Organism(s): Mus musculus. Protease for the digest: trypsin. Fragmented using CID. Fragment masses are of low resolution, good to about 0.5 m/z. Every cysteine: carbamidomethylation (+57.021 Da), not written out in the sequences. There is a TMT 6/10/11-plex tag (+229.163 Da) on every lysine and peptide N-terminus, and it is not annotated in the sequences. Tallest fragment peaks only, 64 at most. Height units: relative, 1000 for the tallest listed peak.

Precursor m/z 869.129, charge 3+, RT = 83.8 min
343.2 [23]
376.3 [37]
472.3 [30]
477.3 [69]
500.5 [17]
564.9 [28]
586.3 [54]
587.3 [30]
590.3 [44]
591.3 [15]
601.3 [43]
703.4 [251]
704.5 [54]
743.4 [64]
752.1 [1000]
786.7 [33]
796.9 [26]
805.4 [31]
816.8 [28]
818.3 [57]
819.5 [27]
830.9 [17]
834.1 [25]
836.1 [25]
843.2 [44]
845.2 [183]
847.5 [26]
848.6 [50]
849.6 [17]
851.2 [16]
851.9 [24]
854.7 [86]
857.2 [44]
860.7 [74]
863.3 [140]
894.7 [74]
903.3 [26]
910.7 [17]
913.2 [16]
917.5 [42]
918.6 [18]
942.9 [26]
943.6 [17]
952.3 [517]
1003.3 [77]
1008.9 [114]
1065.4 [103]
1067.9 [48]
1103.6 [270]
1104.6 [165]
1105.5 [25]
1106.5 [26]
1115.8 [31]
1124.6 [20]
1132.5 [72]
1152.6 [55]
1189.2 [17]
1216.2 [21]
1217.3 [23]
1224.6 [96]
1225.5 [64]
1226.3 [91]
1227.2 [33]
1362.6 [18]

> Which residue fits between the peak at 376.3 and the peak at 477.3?
Gap: 101.0 | Match: threonine (T) | Residue mass: 101.0

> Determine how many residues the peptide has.
20 residues long.

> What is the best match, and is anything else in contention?
IEEANGRETTGDGEVDLLTK 99%

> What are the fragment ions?
b1 at 343.2, y1 at 376.3, b2 at 472.3, y2 at 477.3, b8++ at 564.9, y3 at 590.3, y3 M+1 at 591.3, b3 at 601.3, y4 at 703.4, y4 M+1 at 704.5, b12++ at 752.1, b14++ at 845.2, parent-H2O+++ at 863.3, y6 at 917.5, y6 M+1 at 918.6, b16++ at 952.3, b17++ at 1008.9, b18++ at 1065.4, y8 at 1103.6, y8 M+1 at 1104.6

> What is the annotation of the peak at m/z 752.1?
That peak, m/z 752.1, is b12++: the first 12 residues (IEEANGRETTGD), charge 2+.